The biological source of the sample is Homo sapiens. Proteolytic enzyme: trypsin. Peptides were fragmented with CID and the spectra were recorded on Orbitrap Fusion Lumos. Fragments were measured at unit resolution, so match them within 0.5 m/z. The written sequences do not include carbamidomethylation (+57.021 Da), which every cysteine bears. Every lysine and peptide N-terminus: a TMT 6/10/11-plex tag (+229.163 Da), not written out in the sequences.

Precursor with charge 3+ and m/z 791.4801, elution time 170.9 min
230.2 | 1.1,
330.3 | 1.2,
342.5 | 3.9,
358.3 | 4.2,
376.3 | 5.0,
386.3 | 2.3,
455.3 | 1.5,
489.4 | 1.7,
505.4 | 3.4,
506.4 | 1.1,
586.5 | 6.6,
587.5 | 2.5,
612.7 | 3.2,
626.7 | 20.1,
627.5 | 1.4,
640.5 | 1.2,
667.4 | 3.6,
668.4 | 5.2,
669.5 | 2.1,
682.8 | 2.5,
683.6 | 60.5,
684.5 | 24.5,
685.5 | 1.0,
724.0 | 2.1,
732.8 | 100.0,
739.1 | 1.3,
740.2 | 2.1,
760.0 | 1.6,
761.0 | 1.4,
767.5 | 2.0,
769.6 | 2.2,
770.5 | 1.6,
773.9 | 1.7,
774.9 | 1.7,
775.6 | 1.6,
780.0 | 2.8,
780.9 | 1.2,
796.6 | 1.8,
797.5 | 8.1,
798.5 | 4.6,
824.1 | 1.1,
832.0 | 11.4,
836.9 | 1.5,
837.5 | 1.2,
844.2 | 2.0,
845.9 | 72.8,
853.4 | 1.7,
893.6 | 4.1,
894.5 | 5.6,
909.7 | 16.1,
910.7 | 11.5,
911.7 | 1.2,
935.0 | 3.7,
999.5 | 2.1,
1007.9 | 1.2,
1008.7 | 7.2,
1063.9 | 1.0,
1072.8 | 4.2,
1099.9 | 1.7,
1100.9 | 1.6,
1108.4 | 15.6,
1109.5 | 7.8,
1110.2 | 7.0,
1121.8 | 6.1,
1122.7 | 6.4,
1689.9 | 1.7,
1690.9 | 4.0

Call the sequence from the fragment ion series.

The precursor, m/z 791.4801 with charge state 3+, has neutral mass 2371.418 Da.

For the y series, read from the C-terminus and start from water plus a proton (19.018):
y1 376.3: +357.3 = K(+229.16)
y3 586.5: +210.2 = a mass that would fit L/I + P
y4 683.6: +97.1 = P
y5 796.6: +113.0 = L/I
y6 909.7: +113.1 = L/I
y8 1121.8: +212.1 = a mass that would fit D + P, or L/I + V
Beyond the last y ion, up to the whole peptide (MH+): 1250.6 = a gap, not read here

b ladder (N-terminus first), start = proton (1.007):
b1 358.3: +357.3 = Q with the terminal +229.16
b2 505.4: +147.1 = F
b3 668.4: +163.0 = Y
b4 797.5: +129.1 = E
b5 894.5: +97.0 = P

Between the cleavages of b 894.5 and y 1121.8, by the precursor mass: 357.1 = K(+229.16)

Partial sequence: QFYEPK<212.1>LLP<210.2>K. Each L may be isoleucine.

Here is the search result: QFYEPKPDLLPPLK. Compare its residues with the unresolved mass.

PD weighs 212.080, for the gap of 212.1.
PL weighs 210.137, for the gap of 210.2.
Calculated mass 2371.412 Da; observed 2371.418 Da.

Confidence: high
What each peak is: y1 (376.3) | y3 (586.5) | y4 (683.6) | y4^2 (342.5) | y5 (796.6) | y6 (909.7) | y8 (1121.8) | y9^2 (740.2) | b1 (358.3) | b2 (505.4) | b3 (668.4) | b4 (797.5) | b5 (894.5) | b6^2 (626.7) | b8^2 (732.8) | b10^2 (845.9) | b2 isotope (506.4) | y3 isotope (587.5) | b3 isotope (669.5) | y4 isotope (684.5) | b4 isotope (798.5) | y6 isotope (910.7)